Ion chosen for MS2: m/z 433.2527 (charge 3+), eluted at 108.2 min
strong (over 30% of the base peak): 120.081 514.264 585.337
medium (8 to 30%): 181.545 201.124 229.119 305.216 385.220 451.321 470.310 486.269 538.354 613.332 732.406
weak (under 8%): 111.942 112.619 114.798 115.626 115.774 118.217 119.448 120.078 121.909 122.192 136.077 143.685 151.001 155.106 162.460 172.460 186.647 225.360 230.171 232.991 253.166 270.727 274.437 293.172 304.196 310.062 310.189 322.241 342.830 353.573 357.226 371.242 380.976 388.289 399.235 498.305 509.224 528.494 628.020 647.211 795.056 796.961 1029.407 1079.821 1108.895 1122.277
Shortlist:
- DLREVFSK(+304.21): very high
Mods: a TMTpro tag on K8; Chemical formula: C52[13C]7H97N13[15N]2O17; Calculated monoisotopic mass: 1296.7362 Da; Precursor mass error: +0.0 ppm; Backbone bonds with an ion: 6 of 7; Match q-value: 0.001; From protein: Transformer-2 protein homolog beta (Tra2b, P62996); Organism: Mus musculus; Order taken from the database: D1-L2
Fragment assignments:
120.081 imm(F)
201.124 a2+
229.119 b2+
305.216 cleaved tag
357.226 a3+
385.220 b3+
399.235 int LRE
451.321 y1+
486.269 a4+
498.305 int LREV
514.264 b4+
538.354 y2+
585.337 a5+
613.332 b5+

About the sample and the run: Species of origin: Mus musculus. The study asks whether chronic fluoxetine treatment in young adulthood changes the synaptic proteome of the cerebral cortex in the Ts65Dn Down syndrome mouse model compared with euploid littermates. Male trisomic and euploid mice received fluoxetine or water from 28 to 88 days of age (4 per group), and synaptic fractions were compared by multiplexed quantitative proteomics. Sample details: strain: Ts65Dn x B6C3F1 offspring; material: cerebral cortex synaptic fraction; extract: Triton-insoluble synaptic fraction. The enzyme used for digestion was trypsin. Mass spectrometer used: Orbitrap Fusion.